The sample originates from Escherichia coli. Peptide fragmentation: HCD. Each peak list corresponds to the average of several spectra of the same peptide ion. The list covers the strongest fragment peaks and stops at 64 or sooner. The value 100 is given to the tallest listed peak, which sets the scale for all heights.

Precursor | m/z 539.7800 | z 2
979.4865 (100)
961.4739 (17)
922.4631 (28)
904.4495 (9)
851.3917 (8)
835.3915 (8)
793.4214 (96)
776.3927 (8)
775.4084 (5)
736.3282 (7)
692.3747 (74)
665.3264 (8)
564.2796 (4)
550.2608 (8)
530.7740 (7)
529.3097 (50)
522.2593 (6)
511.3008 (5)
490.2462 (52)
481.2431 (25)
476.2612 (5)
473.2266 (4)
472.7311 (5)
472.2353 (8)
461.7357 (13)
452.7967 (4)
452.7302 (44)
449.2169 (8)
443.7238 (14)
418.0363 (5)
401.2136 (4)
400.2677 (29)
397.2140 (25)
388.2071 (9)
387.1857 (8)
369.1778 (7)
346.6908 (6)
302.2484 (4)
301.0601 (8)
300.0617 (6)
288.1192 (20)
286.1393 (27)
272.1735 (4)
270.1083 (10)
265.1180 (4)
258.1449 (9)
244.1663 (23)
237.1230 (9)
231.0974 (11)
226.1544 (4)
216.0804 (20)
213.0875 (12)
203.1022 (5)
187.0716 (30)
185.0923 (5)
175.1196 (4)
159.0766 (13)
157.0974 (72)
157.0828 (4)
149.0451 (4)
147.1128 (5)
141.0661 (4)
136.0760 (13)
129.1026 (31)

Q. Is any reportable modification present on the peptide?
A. Yes, list methylation on D3.

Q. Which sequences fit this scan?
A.
1) VGD(me)TYERPK: 0.99

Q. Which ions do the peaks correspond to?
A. 129.1026 = a2 | 136.0760 = imm. Y | 147.1128 = y1 | 157.0974 = b2 | 159.0766 = internal-GD(me)-CO | 187.0716 = internal-GD(me) | 203.1022 = internal-D(me)T-CO | 213.0875 = internal-D(me)T-H2O | 226.1544 = y2-H2O | 231.0974 = internal-D(me)T | 237.1230 = internal-TY-CO | 244.1663 = y2 | 258.1449 = a3 | 265.1180 = internal-TY | 270.1083 = internal-GD(me)T-H2O | 286.1393 = b3 | 288.1192 = internal-GD(me)T | 346.6908 = y5^2+ | 369.1778 = b4-H2O | 387.1857 = b4 | 388.2071 = y6-H2O^2+ | 397.2140 = y6^2+ | 400.2677 = y3 | 449.2169 = internal-YER | 452.7302 = y7-H2O^2+ | 461.7357 = y7^2+ | 481.2431 = y8-H2O^2+ | 490.2462 = y8^2+ | 511.3008 = y4-H2O | 529.3097 = y4 | 530.7740 = p-H2O^2+ | 550.2608 = internal-TYER | 692.3747 = y5 | 775.4084 = y6-H2O | 776.3927 = y6-NH3 | 793.4214 = y6 | 835.3915 = b7 | 904.4495 = y7-H2O | 922.4631 = y7 | 961.4739 = y8-H2O | 979.4865 = y8

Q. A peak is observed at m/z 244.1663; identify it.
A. Ion: y2. m/z: 244.1663. Corresponds to the last 2 residues (PK), charge 1+.

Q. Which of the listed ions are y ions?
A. y1, y2, y3, y4, y5, y6, y7 and y8.

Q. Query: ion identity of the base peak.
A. The identity of the m/z 979.4865 peak is y8: the last 8 residues (GDTYERPK), charge 1+.